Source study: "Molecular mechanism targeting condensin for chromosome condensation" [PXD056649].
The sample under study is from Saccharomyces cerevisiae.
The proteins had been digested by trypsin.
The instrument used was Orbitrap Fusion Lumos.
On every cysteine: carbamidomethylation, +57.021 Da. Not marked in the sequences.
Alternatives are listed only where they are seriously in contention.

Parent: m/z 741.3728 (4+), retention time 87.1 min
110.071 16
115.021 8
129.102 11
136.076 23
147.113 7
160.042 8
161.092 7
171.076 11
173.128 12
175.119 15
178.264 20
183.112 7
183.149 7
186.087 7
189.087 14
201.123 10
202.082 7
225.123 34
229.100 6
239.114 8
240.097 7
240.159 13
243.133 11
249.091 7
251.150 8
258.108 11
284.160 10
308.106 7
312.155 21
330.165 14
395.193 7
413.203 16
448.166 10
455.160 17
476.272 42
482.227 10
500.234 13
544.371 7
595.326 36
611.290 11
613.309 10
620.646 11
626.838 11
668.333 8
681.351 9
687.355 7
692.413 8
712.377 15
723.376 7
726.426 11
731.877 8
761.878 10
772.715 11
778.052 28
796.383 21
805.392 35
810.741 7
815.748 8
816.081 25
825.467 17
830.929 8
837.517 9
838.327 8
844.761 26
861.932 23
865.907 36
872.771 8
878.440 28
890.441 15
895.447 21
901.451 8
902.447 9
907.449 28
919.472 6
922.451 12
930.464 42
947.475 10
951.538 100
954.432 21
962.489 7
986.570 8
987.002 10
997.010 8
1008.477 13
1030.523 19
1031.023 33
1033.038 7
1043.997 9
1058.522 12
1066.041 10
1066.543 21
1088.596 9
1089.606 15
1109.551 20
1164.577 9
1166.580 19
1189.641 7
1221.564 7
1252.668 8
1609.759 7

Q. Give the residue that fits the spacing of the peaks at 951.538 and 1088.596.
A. It works out to 137.058, which fits histidine (H) (residue mass 137.059).

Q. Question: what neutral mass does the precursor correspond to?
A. First m/z − 1.00728, then × 4: 2961.462 Da.

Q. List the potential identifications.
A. [+42.0106]-SISTSLNSASIHLSSMDTHPQLHSLTR (prob. 99%)

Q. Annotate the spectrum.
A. 175.119 y1 +R, 726.426 y6, 951.538 y8 +PQ, 476.272 y8^2, 1088.596 y9 +H, 1189.641 y10 +T, 595.326 y10^2, 761.878 y13^2 +SMD, 1609.759 y14 +S, 805.392 y14^2, 861.932 y15^2 +L, 930.464 y16^2 +H, 620.646 y16^3, 987.002 y17^2 +I, 1030.523 y18^2 +S, 687.355 y18^3, 1066.041 y19^2 +A, 1109.551 y20^2 +S, 1166.580 y21^2 +N, 778.052 y21^3, 815.748 y22^3 +L, 844.761 y23^3 +S, 878.440 y24^3 +T, 907.449 y25^3 +S, 243.133 b2 +[+42.0106]-SI, 330.165 b3 +S, 796.383 y14-H2O^2, 225.123 b2-H2O, 312.155 b3-H2O, 413.203 b4-H2O, 500.234 b5-H2O, 161.092 int ST-CO, 171.076 int ST-H2O, 173.128 int IS-CO, 183.112 int IS-H2O, 189.087 int ST, 201.123 int IS, 202.082 int NS, 239.114 int TH, 251.150 int IH, 110.071 imm H, 1031.023 y18^2 iso1, 1066.543 y19^2 iso1

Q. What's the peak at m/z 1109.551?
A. m/z 1109.551 is identified as y20^2, representing the last 20 residues (SASIHLSSMDTHPQLHSLTR), charge 2+.

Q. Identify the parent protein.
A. Transcriptional regulatory protein DOT6 (DOT6, P40059), residues 2 to 28.